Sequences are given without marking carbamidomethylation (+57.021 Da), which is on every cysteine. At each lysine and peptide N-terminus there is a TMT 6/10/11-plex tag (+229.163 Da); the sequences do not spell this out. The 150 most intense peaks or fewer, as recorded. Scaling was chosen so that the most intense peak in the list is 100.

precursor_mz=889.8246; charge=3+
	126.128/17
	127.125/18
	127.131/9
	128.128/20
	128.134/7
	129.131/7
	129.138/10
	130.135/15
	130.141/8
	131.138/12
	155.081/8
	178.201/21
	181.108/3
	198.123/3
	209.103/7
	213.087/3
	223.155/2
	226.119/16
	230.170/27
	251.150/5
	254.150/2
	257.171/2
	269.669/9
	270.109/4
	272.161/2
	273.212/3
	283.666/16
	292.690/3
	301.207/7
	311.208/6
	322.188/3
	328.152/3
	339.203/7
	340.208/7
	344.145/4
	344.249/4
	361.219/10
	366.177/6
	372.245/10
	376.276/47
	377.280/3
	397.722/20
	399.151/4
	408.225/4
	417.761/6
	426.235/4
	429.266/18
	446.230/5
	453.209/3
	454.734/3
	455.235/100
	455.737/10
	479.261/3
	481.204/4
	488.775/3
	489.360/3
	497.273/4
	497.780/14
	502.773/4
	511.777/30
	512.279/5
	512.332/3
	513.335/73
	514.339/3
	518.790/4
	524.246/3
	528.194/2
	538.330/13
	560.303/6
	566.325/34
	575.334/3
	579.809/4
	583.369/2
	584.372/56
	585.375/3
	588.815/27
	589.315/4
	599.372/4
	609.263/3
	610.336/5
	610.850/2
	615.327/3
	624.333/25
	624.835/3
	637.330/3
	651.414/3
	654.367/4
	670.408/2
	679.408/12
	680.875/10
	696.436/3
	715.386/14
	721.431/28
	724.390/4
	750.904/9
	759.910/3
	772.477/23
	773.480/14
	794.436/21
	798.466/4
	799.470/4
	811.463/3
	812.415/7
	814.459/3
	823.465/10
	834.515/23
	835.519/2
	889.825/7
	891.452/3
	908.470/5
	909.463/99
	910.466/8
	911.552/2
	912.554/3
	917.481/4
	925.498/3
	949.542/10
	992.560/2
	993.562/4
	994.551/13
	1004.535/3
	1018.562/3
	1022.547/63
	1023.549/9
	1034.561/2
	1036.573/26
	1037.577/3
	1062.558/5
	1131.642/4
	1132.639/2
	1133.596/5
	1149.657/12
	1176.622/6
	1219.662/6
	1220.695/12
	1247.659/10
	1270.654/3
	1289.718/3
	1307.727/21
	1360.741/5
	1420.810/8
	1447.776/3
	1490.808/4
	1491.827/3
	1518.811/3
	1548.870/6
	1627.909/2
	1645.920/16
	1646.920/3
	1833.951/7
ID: AAGHLDDLPGALSALSDLHAHK 0.99
Modified residues: only the fixed ones | Calculated mass: 2666.4546 Da | Share of listed intensity explained: 86% | Bonds covered: 21 of 21 | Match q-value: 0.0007 | Neutral mass: 2666.452 Da | Specificity: one end was not made by the enzyme
Peak labels:
- 126.13: reporter
- 127.13: reporter
- 127.13: reporter
- 128.13: reporter
- 128.13: reporter
- 129.13: reporter
- 129.14: reporter
- 130.14: reporter
- 130.14: reporter
- 131.14: reporter
- 155.08: internal-PG
- 181.11: internal-HA-CO
- 209.10: internal-HA
- 223.16: internal-HL-CO
- 226.12: internal-PGA
- 230.17: tag ion
- 251.15: internal-HL
- 254.15: internal-ALS-H2O
- 257.17: y2++
- 272.16: internal-ALS
- 273.21: a1+
- 283.67: b4++
- 292.69: y3++
- 301.21: b1+
- 322.19: internal-LHA
- 339.20: internal-LPGA
- 344.15: internal-LDD
- 344.25: a2+
- 361.22: y4++
- 366.18: internal-HLD
- 372.25: b2+
- 376.28: y1+
- 377.28: y1+ isotope
- 397.72: b6++
- 417.76: y5++
- 426.24: internal-PGALS
- 429.27: b3+
- 446.23: b7-H2O++
- 453.21: internal-SDLH
- 455.24: b7++
- 455.74: b7++ isotope
- 481.20: internal-HLDD
- 497.27: internal-PGALSA
- 502.77: b8-H2O++
- 511.78: b8++
- 512.28: b8++ isotope
- 513.34: y2+
- 514.34: y2+ isotope
- 518.79: y7++
- 538.33: a4+
- 560.30: b9++
- 566.33: b4+
- 575.33: y8++
- 579.81: b10-H2O++
- 584.37: y3+
- 585.38: y3+ isotope
- 588.82: b10++
- 589.32: b10++ isotope
- 610.85: y9++
- 615.33: b11-H2O++
- 624.33: b11++
- 624.84: b11++ isotope
- 651.41: a5+
- 654.37: y10++
- 679.41: b5+
- 680.88: b12++
- 715.39: b13-H2O++
- 721.43: y4+
- 724.39: b13++
- 750.90: b14-H2O++
- 759.91: b14++
- 794.44: b6+
- 814.46: y14-H2O++
- 823.47: y14++
- 834.52: y5+
- 835.52: y5+ isotope
- 889.83: precursor+++
- 891.45: b7-H2O+
- 908.47: b17-H2O++
- 909.46: b7+
- 910.47: b7+ isotope
- 917.48: b17++
- 949.54: y6+
- 994.55: a8+
- 1004.54: b8-H2O+
- 1018.56: y7-H2O+
- 1022.55: b8+
- 1023.55: b8+ isotope
- 1036.57: y7+
- 1037.58: y7+ isotope
- 1131.64: y8-H2O+
- 1132.64: y8-H2O+ isotope
- 1149.66: y8+
- 1176.62: b10+
- 1219.66: a11+
- 1220.70: y9+
- 1247.66: b11+
- 1289.72: y10-H2O+
- 1307.73: y10+
- 1360.74: b12+
- 1420.81: y11+
- 1447.78: b13+
- 1490.81: a14+
- 1518.81: b14+
- 1548.87: y13+
- 1627.91: y14-H2O+
- 1645.92: y14+
- 1646.92: y14+ isotope
- 1833.95: b17+

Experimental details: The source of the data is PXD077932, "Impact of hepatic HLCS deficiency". The sample was prepared from Mus musculus. Protease: trypsin. MS2 spectra: HCD, acquired on Orbitrap Fusion Lumos.